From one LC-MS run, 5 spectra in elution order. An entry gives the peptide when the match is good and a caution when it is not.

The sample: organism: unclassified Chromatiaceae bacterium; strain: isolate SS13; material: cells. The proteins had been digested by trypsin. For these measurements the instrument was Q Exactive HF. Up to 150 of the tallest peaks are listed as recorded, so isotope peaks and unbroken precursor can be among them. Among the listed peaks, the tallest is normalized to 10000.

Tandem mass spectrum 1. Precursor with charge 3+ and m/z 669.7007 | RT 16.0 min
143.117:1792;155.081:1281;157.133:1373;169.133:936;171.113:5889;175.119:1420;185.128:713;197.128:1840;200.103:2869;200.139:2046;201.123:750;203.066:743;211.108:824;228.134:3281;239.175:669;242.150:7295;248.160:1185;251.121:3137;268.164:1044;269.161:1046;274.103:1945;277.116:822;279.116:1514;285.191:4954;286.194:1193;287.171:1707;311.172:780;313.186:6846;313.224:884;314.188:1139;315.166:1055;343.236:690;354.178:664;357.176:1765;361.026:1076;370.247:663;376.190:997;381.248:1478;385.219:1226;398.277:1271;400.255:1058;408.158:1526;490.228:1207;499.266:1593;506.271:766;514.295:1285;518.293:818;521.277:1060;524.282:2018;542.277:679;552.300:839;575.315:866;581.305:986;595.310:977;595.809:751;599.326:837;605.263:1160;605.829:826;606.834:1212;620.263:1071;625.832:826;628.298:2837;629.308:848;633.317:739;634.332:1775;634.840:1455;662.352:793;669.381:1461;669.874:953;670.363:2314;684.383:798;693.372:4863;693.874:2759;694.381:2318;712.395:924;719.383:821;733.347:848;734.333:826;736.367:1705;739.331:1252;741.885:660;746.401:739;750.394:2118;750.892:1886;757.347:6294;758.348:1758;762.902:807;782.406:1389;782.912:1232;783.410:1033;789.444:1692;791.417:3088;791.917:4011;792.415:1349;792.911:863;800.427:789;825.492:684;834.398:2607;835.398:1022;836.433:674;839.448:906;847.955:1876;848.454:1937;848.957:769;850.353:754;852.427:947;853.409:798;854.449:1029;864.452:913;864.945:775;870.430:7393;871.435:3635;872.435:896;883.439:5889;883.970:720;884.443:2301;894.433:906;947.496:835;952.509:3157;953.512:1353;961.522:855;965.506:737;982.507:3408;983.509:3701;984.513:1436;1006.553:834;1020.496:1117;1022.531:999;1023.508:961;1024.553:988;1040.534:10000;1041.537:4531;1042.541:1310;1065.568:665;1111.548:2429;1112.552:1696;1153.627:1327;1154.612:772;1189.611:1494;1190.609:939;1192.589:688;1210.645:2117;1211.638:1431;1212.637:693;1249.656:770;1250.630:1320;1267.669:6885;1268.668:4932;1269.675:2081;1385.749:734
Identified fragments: a2 at 143.12, internal AI-CO at 157.13, b2 at 171.11, internal AI at 185.13, internal GAA at 200.10, internal GIG at 228.13, b3 at 242.15, y2 at 248.16, a4 at 285.19, a4 M+1 at 286.19, b4 at 313.19, b4 M+1 at 314.19, internal IGSG at 315.17, y3 at 385.22, y4 at 499.27, y11++ at 605.83, y12-NH3++ at 625.83, y5 at 628.30, y12++ at 634.33, y14++ at 719.38, y6-H2O at 739.33, y6 at 757.35, y6 M+1 at 758.35, y15++ at 762.90, y16-H2O++ at 782.41, y16-H2O++ M+1 at 782.91, y16-H2O++ M+2 at 783.41, y16++ at 791.42, y16++ M+1 at 791.92, y16++ M+2 at 792.42, y16++ M+3 at 792.91, y17-NH3++ at 839.45, y17++ at 847.96, y17++ M+1 at 848.45, y17++ M+2 at 848.96, y7-H2O at 852.43, y7-NH3 at 853.41, y7 at 870.43, y7 M+1 at 871.44, y7 M+2 at 872.44, y20++ at 947.50, y8-H2O at 965.51, y8 at 983.51, y8 M+1 at 984.51, b13-H2O at 1006.55, y9-H2O at 1022.53, y9-NH3 at 1023.51, y9 at 1040.53, y9 M+1 at 1041.54, y9 M+2 at 1042.54, y10 at 1153.63, y11 at 1210.65, y11 M+1 at 1211.64, y11 M+2 at 1212.64, y12-H2O at 1249.66, y12-NH3 at 1250.63, y12 at 1267.67, y12 M+1 at 1268.67, y12 M+2 at 1269.68
Likeliest peptide: IGAAIGSGIGGLGLIEENHTK (prob. 0.99)
Neutral mass: 2006.080 Da

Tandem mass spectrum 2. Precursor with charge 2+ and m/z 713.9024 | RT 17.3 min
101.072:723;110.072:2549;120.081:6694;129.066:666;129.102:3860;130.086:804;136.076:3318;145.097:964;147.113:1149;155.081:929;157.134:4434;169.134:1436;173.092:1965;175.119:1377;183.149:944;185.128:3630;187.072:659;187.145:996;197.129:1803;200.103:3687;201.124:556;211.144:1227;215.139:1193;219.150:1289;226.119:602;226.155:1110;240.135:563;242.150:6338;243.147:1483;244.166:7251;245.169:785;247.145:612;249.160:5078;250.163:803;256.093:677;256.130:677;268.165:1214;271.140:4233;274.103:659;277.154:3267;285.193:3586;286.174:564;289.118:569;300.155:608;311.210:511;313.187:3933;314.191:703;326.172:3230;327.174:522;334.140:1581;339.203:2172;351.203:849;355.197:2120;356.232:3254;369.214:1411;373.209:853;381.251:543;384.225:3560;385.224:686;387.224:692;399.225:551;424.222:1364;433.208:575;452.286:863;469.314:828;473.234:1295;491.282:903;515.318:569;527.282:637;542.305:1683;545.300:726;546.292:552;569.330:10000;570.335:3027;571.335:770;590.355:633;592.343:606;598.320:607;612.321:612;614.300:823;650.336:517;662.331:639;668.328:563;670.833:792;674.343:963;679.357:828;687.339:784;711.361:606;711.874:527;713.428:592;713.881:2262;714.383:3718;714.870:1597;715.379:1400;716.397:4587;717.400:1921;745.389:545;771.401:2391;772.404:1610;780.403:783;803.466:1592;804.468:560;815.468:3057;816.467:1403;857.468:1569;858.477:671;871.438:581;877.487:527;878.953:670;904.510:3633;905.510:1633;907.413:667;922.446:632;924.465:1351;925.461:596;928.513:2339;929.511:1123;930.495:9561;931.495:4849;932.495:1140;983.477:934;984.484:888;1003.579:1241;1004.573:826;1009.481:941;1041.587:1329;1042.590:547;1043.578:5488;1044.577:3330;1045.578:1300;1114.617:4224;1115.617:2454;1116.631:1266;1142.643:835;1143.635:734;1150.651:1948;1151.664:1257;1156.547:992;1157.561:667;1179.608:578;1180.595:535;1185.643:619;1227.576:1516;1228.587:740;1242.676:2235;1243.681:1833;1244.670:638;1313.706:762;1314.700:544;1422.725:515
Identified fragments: internal AG-CO at 101.07, F immonium at 120.08, internal AG at 129.07, y1-H2O at 129.10, y1-NH3 at 130.09, y1 at 147.11, a2 at 157.13, internal PV-CO at 169.13, b2 at 185.13, internal PV at 197.13, internal AGA at 200.10, internal VF-CO at 219.15, y2-H2O at 226.16, b3 at 242.15, y2 at 244.17, y2 M+1 at 245.17, internal VF at 247.15, internal AGAA at 271.14, a4 at 285.19, internal AID at 300.16, b4 at 313.19, b4 M+1 at 314.19, internal PVE at 326.17, internal PVE M+1 at 327.17, y3-H2O at 355.20, a5 at 356.23, y3 at 373.21, b5 at 384.23, b5 M+1 at 385.22, internal AIDV at 399.23, y5 at 569.33, y5 M+1 at 570.34, y5 M+2 at 571.34, y6 at 716.40, y6 M+1 at 717.40, y7 at 815.47, y7 M+1 at 816.47, y8 at 930.50, y8 M+1 at 931.50, y8 M+2 at 932.50, y9 at 1043.58, y9 M+1 at 1044.58, y9 M+2 at 1045.58, y10 at 1114.62, y10 M+1 at 1115.62, y11 at 1185.64, y12 at 1242.68, y12 M+1 at 1243.68, y13 at 1313.71, y13 M+1 at 1314.70
Likeliest peptide: LAGAAIDVFPVEPK (prob. 0.50); alternatively IAGAAIDVFPVEPK (prob. 0.50)
Neutral mass: 1425.790 Da

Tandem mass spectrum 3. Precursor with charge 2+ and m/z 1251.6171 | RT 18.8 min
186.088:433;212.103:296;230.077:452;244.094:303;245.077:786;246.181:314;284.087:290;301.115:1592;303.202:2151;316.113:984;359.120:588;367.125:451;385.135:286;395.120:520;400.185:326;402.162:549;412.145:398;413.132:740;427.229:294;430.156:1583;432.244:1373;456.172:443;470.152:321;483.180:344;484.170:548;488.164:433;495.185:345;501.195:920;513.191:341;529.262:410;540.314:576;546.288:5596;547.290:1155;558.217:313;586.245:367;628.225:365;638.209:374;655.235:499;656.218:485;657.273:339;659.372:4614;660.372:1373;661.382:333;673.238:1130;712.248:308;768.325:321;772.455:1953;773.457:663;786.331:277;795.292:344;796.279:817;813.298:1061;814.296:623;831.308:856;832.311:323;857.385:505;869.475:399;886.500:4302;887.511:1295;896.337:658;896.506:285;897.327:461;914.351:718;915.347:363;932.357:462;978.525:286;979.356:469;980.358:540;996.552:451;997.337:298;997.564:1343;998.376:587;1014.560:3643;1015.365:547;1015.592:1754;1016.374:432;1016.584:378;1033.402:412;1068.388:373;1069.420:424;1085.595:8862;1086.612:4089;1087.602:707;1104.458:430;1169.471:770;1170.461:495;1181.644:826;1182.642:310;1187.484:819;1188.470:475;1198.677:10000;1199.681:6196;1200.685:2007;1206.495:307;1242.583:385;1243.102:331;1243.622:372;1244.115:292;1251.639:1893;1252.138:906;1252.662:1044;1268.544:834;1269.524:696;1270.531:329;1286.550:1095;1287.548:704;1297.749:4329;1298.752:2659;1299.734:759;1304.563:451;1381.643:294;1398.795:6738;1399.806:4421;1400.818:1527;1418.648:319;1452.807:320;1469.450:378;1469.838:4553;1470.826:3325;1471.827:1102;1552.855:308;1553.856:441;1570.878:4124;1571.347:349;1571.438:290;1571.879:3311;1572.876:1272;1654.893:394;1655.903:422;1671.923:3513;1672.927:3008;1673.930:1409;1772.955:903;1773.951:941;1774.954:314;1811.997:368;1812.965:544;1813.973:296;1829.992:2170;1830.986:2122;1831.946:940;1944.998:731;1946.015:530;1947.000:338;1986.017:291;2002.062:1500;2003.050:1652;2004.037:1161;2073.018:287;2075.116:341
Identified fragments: b2 at 186.09, internal ND at 230.08, internal NE at 244.09, internal DE at 245.08, y2 at 246.18, b3-NH3 at 284.09, b3 at 301.12, y3 at 303.20, internal DEA at 316.11, internal NDE at 359.12, internal NEGV at 400.19, a4 at 402.16, b4-H2O at 412.15, b4-NH3 at 413.13, internal LAQN at 427.23, b4 at 430.16, y4 at 432.24, b5-H2O at 483.18, b5-NH3 at 484.17, b5 at 501.20, y5-NH3 at 529.26, y5 at 546.29, y5 M+1 at 547.29, b6 at 558.22, b7-H2O at 655.24, b7-NH3 at 656.22, y6 at 659.37, y6 M+1 at 660.37, b7 at 673.24, b8-H2O at 712.25, y7 at 772.46, y7 M+1 at 773.46, b9-H2O at 813.30, b9-H2O M+1 at 814.30, b9 at 831.31, b9 M+1 at 832.31, y8-NH3 at 869.48, y8 at 886.50, y8 M+1 at 887.51, b10-H2O at 914.35, b10-H2O M+1 at 915.35, b10 at 932.36, y9-H2O at 996.55, y9 at 1014.56, b11 at 1033.40, y10 at 1085.60, b12 at 1104.46, y11-NH3 at 1181.64, y11-NH3 M+1 at 1182.64, b13-H2O at 1187.48, b13-NH3 at 1188.47, y11 at 1198.68, y11 M+1 at 1199.68, y11 M+2 at 1200.69, p-NH3++ at 1243.10, b14-H2O at 1286.55, b14-H2O M+1 at 1287.55, y12 at 1297.75, y12 M+1 at 1298.75, b14 at 1304.56, y13 at 1398.80, y13 M+1 at 1399.81, y13 M+2 at 1400.82, y14-NH3 at 1452.81, y14 at 1469.84, y15-H2O at 1552.86, y15-NH3 at 1553.86, y15 at 1570.88, y15 M+1 at 1571.88, y15 M+2 at 1572.88, y16-NH3 at 1654.89, y16-NH3 M+1 at 1655.90, y16 at 1671.92, y16 M+1 at 1672.93, y16 M+2 at 1673.93, y17 at 1772.96, y17 M+1 at 1773.95, y17 M+2 at 1774.95, y18-H2O at 1812.00, y18-NH3 at 1812.97, y18-NH3 M+1 at 1813.97, y18 at 1829.99, y18 M+1 at 1830.99, y19 at 1945.00, y19 M+1 at 1946.02, y20 at 2002.06, y20 M+1 at 2003.05, y20 M+2 at 2004.04
Likeliest peptide: ANDEAGDGTTTATVLAQNIINEGVK (prob. 0.99)
Neutral mass: 2501.220 Da

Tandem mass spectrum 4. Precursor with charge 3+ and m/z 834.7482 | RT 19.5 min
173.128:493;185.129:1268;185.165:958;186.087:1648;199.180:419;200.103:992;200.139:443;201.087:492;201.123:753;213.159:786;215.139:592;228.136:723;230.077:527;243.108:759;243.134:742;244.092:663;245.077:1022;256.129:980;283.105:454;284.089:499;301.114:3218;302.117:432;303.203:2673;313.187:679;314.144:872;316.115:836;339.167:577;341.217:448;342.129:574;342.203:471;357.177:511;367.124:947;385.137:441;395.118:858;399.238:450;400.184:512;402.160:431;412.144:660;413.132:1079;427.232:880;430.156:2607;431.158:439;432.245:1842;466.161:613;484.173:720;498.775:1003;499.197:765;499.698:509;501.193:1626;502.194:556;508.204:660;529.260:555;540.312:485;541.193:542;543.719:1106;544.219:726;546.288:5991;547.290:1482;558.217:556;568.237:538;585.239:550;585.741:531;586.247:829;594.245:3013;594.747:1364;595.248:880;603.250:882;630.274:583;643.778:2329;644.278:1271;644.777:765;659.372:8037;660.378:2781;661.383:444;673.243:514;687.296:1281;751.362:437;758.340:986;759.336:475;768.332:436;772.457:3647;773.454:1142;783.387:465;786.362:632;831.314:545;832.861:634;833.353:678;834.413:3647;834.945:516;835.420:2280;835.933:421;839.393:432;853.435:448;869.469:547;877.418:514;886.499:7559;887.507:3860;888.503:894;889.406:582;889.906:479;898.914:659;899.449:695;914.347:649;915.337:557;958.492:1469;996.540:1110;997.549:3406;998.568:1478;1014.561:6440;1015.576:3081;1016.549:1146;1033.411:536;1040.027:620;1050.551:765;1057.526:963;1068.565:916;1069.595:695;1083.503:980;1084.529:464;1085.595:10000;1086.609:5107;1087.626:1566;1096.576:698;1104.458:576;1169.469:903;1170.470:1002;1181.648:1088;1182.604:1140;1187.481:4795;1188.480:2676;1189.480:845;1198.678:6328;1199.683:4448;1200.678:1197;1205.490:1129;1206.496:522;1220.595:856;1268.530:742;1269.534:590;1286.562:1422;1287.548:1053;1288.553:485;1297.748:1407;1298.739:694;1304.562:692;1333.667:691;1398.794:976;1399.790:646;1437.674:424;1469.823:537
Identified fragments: internal TV-CO at 173.13, internal LA at 185.13, internal VL-CO at 185.17, b2 at 186.09, internal AQ at 200.10, internal NI-CO at 200.14, internal EA at 201.09, internal TV at 201.12, internal VL at 213.16, internal NI at 228.14, internal ND at 230.08, internal QN at 243.11, internal NE at 244.09, internal DE at 245.08, b3-H2O at 283.11, b3-NH3 at 284.09, b3 at 301.11, b3 M+1 at 302.12, y3 at 303.20, internal LAQ at 313.19, internal AQN at 314.14, internal DEA at 316.12, internal INE-H2O at 339.17, internal NII at 341.22, internal INE at 357.18, internal NEGV at 400.18, a4 at 402.16, b4-H2O at 412.14, b4-NH3 at 413.13, internal LAQN at 427.23, b4 at 430.16, b4 M+1 at 431.16, y4 at 432.25, y9-H2O++ at 498.78, b5 at 501.19, b5 M+1 at 502.19, y5-NH3 at 529.26, b6-NH3 at 541.19, y5 at 546.29, y5 M+1 at 547.29, b6 at 558.22, y6 at 659.37, y6 M+1 at 660.38, y6 M+2 at 661.38, b7 at 673.24, y7 at 772.46, y7 M+1 at 773.45, b9 at 831.31, y8-NH3 at 869.47, y8 at 886.50, y8 M+1 at 887.51, y8 M+2 at 888.50, b10-H2O at 914.35, b10-NH3 at 915.34, y9-H2O at 996.54, y9 at 1014.56, b11 at 1033.41, y10-NH3 at 1068.57, y10 at 1085.60, y11-NH3 at 1181.65, b13-H2O at 1187.48, b13-H2O M+1 at 1188.48, b13-H2O M+2 at 1189.48, y11 at 1198.68, y11 M+1 at 1199.68, y11 M+2 at 1200.68, b13 at 1205.49, b13 M+1 at 1206.50, y12 at 1297.75, b14 at 1304.56, y13 at 1398.79, y13 M+1 at 1399.79, y14 at 1469.82
Likeliest peptide: ANDEAGDGTTTATVLAQNIINEGVK (prob. 0.99)
Neutral mass: 2501.223 Da

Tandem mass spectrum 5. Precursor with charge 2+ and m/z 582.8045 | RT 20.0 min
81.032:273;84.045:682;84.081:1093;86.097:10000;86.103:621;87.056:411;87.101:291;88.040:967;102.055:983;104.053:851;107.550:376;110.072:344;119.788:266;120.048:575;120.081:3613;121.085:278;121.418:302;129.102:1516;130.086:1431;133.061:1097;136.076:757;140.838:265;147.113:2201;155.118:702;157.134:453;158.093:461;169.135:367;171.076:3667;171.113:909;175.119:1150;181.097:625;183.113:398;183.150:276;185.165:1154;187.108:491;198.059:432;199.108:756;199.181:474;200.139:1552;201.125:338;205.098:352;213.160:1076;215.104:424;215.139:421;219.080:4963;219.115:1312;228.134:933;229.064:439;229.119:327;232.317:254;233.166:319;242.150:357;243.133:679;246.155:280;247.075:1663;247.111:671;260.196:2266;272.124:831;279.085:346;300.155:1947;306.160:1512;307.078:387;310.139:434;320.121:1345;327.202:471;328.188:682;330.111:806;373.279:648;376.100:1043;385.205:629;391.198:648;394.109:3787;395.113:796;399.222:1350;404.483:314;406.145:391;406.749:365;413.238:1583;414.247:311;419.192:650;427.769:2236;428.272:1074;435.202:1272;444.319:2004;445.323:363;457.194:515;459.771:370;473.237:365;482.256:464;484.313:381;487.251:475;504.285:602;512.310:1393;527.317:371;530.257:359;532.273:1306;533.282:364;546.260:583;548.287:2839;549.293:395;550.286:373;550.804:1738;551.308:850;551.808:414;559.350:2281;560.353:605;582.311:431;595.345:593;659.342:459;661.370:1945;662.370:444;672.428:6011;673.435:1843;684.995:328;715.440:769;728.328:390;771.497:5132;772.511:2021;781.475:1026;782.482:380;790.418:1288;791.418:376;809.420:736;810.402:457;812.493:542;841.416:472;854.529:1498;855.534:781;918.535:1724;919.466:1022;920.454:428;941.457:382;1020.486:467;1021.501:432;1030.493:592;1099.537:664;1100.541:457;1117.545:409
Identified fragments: K-NH3 immonium at 84.08, L/I immonium at 86.10, L/I immonium M+1 at 87.10, a1 at 88.04, M immonium at 104.05, y1-H2O at 129.10, y1-NH3 at 130.09, y1 at 147.11, a2 at 219.08, b2-H2O at 229.06, b2 at 247.08, y2 at 260.20, internal LDA at 300.16, internal VLD at 328.19, b3-CH4SO at 330.11, y3 at 373.28, b3-H2O at 376.10, b3 at 394.11, b3 M+1 at 395.11, internal VLDA at 399.22, internal LDAL at 413.24, y8-CH4SO++ at 427.77, y8-CH4SO++ M+1 at 428.27, y4 at 444.32, y4 M+1 at 445.32, y8++ at 459.77, p-CH4SO++ at 550.80, p-CH4SO++ M+1 at 551.31, p-CH4SO++ M+2 at 551.81, y5 at 559.35, y5 M+1 at 560.35, y6 at 672.43, y6 M+1 at 673.44, b7-CH4SO at 728.33, y7 at 771.50, b8-CH4SO at 841.42, y8-CH4SO at 854.53, y8-CH4SO M+1 at 855.53, y8 at 918.54
Likeliest peptide: DMM[+15.9949]VLDALIK (prob. 0.75); alternatively DMM[+15.9949]VLDALLK (prob. 0.20)
Neutral mass: 1163.594 Da